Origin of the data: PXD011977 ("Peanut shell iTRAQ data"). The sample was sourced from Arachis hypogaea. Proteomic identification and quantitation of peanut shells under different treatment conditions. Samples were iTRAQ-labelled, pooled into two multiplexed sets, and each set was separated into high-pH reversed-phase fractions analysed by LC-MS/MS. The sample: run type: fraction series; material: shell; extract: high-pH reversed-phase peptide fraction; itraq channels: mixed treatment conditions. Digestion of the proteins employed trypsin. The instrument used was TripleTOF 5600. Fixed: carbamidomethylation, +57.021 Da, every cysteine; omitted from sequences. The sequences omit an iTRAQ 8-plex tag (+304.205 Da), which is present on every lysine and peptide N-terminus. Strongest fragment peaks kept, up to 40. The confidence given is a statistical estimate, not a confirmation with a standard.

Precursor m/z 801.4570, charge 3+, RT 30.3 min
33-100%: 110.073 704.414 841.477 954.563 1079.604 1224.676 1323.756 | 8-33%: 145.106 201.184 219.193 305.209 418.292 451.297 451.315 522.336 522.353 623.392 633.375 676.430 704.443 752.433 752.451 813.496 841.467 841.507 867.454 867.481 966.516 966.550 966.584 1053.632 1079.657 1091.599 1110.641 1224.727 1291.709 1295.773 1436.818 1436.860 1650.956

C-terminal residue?
That is lysine (K).

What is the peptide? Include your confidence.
{"LASGAHIVGNVIVDETAK": "very strong"}

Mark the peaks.
110.073 -> imm(H); 305.209 -> whole tag; 418.292 -> b1; 451.315 -> y1; 522.353 -> y2; 623.392 -> y3; 633.375 -> b4; 704.414 -> b5; 752.451 -> y4; 841.467 -> y13-NH3(2+); 841.477 -> b6; 867.481 -> y5; 954.563 -> b7; 966.550 -> y6; 1053.632 -> b8; 1079.604 -> y7; 1110.641 -> b9; 1224.676 -> b10; 1295.773 -> a11; 1323.756 -> b11; 1436.860 -> b12; 1650.956 -> b14

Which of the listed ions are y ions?
y1, y2, y3, y4, y5, y6 and y7.

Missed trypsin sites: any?
No.